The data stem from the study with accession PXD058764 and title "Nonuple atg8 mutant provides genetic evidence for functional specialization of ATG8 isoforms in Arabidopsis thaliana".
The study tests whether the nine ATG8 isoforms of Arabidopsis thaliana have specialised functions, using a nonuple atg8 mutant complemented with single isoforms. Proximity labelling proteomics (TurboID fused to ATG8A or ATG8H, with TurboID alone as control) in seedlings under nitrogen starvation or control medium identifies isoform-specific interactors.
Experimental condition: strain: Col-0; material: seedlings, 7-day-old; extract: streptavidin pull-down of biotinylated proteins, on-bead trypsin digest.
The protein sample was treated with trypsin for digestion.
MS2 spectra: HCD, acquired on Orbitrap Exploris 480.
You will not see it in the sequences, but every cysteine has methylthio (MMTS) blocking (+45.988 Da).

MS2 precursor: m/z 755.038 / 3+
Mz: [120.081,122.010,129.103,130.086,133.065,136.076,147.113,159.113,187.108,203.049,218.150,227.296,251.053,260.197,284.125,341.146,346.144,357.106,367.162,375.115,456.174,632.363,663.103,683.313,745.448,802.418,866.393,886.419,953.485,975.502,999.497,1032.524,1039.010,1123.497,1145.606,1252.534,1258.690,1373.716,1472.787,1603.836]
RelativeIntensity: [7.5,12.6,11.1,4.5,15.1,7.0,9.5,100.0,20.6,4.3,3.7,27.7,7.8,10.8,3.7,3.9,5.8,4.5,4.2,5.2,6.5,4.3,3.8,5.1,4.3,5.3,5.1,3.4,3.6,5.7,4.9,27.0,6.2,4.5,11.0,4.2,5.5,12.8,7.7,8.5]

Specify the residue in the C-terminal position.
Lysine, symbol K.

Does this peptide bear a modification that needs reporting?
The answer is no.

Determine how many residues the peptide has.
Residues: 21.

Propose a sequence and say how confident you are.
SVGDDSVMVDLLGDDIKEDLK
How sure: 99%

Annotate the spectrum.
147.113 is y1 +K | 260.197 is y2 +L | 632.363 is y5 +KED | 745.448 is y6 +I | 975.502 is y8 +DD | 1032.524 is y9 +G | 1145.606 is y10 +L | 1258.690 is y11 +L | 1373.716 is y12 +D | 1472.787 is y13 +V | 1603.836 is y14 +M | 802.418 is y14 2+ | 1039.010 is y19 2+ | 187.108 is b2 +SV | 129.103 is y1-H2O | 130.086 is y1-NH3 | 341.146 is b4-H2O | 456.174 is b5-H2O | 159.113 is a2 | 346.144 is int. MVD | 375.115 is int. GDDS

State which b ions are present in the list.
b2.

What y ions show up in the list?
y1, y2, y5, y6, y8, y9, y10, y11, y12, y13, y14 and y19.

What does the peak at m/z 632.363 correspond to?
That peak, m/z 632.363, is y5: the last 5 residues (KEDLK), charge 1+.